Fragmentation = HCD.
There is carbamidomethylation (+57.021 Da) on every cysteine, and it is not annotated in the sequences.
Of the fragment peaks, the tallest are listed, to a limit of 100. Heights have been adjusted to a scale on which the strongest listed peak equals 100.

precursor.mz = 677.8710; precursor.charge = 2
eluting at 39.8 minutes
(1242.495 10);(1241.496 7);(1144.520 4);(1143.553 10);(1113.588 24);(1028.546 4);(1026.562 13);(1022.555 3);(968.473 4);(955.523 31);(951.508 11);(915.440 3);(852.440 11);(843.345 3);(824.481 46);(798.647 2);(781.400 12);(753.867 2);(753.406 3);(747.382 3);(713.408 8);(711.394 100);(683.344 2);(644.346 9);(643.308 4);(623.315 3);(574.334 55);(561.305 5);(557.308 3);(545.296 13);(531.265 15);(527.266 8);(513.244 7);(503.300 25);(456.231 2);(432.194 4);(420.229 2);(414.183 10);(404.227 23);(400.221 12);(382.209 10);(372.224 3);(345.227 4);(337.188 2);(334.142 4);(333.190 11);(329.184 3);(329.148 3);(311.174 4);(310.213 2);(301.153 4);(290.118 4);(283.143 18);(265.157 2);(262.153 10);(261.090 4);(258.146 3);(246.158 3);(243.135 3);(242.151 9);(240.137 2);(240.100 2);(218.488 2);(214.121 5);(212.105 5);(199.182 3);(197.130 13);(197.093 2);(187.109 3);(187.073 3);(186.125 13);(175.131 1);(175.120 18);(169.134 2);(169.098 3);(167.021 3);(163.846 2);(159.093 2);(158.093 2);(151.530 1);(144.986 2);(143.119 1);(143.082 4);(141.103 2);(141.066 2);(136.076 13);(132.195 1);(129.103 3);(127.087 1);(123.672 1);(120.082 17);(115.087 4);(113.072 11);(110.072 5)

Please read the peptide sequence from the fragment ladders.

The precursor sits at m/z 677.8710 with charge 2+, so the neutral mass is 1353.727 Da.

Reading from the C-terminal end, the y series starts at water plus a proton (19.018):
y1 175.120: +156.102 = R
y2 262.153: +87.033 = S
y3 333.190: +71.037 = A
y4 404.227: +71.037 = A
y5 503.300: +99.073 = V
y6 574.334: +71.034 = A
y7 711.394: +137.060 = H
y8 824.481: +113.087 = L/I
y9 955.523: +131.042 = M
y10 1026.562: +71.039 = A
y11 1113.588: +87.026 = S
Spacing between the final y ion and MH+: 241.15 = a gap, perhaps L/I + Q

b ladder from the N-terminus, baseline proton = 1.007:
b2 143.082: +142.075 = tentatively A + A
b3 242.151: +99.069 = V
b4 329.184: +87.033 = S
b5 400.221: +71.037 = A
b6 531.265: +131.044 = M
b7 644.346: +113.081 = L/I
b8 781.400: +137.054 = H
b9 852.440: +71.040 = A
b10 951.508: +99.068 = V
b11 1022.555: +71.047 = A
What is left from the last b ion to MH+ less water: 314.17 = a gap, perhaps K + W

The steps fix <142.075>VSAMLHAVAASR, where a mass stands for residues that they leave open. Read L as L or I.

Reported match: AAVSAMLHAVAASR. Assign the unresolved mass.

AA weighs 142.074, for the gap of 142.075.
Calculated mass 1353.719 Da; observed 1353.727 Da.

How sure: almost certain
Annotation:
y7	711.394
y6	574.334
y8	824.481
y9	955.523
y5	503.300
y11	1113.588
y4	404.227
y1	175.120
b6	531.265
y10	1026.562
b5	400.221
b8	781.400
y3	333.190
b10	951.508
b9	852.440
b5-H2O	382.209
y2	262.153
b3	242.151
b7	644.346
imm. H	110.072
b2	143.082
a2	115.087
b4-H2O	311.174
int SAM	290.118
b11	1022.555
b4	329.184
int VS	187.109
y6-NH3	557.308
a5	372.224
int AVS	258.146
int VS-H2O	169.098
int AVS-H2O	240.137
y1-NH3	158.093